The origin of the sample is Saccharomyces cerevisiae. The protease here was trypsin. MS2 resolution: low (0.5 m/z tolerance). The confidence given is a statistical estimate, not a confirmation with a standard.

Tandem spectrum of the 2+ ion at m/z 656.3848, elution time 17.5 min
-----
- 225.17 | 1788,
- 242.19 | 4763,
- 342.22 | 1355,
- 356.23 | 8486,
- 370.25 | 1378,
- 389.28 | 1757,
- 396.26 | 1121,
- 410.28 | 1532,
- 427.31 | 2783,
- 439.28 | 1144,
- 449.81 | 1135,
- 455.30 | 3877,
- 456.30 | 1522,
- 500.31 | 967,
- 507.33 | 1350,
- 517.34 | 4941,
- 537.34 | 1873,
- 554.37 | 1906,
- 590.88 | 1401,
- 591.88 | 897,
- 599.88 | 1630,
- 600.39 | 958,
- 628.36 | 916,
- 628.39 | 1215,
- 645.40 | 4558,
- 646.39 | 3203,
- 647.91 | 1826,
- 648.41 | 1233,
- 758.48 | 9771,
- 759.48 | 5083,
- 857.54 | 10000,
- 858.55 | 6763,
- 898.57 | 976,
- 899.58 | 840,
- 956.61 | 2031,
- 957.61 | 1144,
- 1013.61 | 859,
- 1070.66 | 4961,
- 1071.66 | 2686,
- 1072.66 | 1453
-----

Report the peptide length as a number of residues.
Its length is 11 residues.

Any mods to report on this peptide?
None.

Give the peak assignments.
389.28 [y3 +LEK]; 517.34 [y4 +Q]; 645.40 [y5 +Q]; 758.48 [y6 +L]; 857.54 [y7 +V]; 956.61 [y8 +V]; 1070.66 [y9 +N]; 599.88 [y10++ +Q]; 242.19 [b2 +LQ]; 356.23 [b3 +N]; 455.30 [b4 +V]; 554.37 [b5 +V]; 500.31 [y4-NH3]; 628.39 [y5-NH3]; 590.88 [y10-H2O++]; 225.17 [b2-NH3]; 537.34 [b5-NH3]; 427.31 [a4]; 456.30 [b4 isotope]; 759.48 [y6 isotope]; 858.55 [y7 isotope]; 957.61 [y8 isotope]; 1071.66 [y9 isotope]

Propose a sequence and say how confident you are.
LQNVVLQQLEK
Assignment confidence: secure

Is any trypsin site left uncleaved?
No site was missed.